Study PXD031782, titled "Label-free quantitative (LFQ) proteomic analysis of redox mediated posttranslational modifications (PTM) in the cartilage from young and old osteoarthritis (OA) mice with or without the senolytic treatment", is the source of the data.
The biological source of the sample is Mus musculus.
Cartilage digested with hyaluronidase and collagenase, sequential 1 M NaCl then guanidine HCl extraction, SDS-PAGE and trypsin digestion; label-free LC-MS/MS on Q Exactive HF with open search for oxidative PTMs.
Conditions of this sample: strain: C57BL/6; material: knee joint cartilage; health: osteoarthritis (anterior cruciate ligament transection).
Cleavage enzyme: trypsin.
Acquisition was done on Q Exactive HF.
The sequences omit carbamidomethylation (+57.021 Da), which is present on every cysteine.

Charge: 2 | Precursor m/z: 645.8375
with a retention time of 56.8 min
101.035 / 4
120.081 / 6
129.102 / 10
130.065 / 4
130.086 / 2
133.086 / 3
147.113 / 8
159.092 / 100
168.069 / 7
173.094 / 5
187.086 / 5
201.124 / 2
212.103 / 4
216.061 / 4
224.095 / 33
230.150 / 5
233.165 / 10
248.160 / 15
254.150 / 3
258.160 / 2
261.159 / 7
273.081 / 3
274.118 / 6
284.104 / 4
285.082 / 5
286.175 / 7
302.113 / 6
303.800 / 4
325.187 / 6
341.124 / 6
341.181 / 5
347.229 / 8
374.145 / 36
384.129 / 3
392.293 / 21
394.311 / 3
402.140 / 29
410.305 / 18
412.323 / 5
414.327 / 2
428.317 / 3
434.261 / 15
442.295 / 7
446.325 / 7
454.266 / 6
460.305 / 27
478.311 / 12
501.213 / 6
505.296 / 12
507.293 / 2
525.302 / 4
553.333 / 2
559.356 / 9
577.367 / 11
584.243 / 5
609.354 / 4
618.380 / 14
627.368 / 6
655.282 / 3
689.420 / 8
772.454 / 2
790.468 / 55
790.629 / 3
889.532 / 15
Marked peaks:
| m/z | ion |
|---|---|
| 159.092 | imm(W) |
| 790.468 | y(8) |
| 374.145 | a(3) |
| 402.140 | b(3) |
| 889.532 | y(9) |
| 248.160 | y(2) |
| 434.261 | y(4) |
| 618.380 | y(6) |
| 505.296 | y(5) |
| 129.102 | y(1)-H2O |
| 689.420 | y(7) |
| 147.113 | y(1) |
| 347.229 | y(3) |
| 286.175 | int. TAL |
| 501.213 | b(4) |
| 302.113 | int. DW |
| 274.118 | int. DW-CO |
| 584.243 | b(5)-H2O |
| 230.150 | y(2)-H2O |
| 173.094 | int. TA |
| 101.035 | b(1) |
| 216.061 | b(2) |
| 384.129 | b(3)-H2O |
| 655.282 | b(6)-H2O |
| 201.124 | int. VT |
| 772.454 | y(8)-H2O |
| 130.086 | y(1)-NH3 |
Putative peptide: (carb)-GDWVTALASVTK, fairly confident
Intensity explained: 59% | Cleavages seen: 11 of 11 | Source protein: Titin (Ttn, A2ASS6) | Organism: Mus musculus | Observed mass: 1289.660 Da | Residues the ladder does not order: none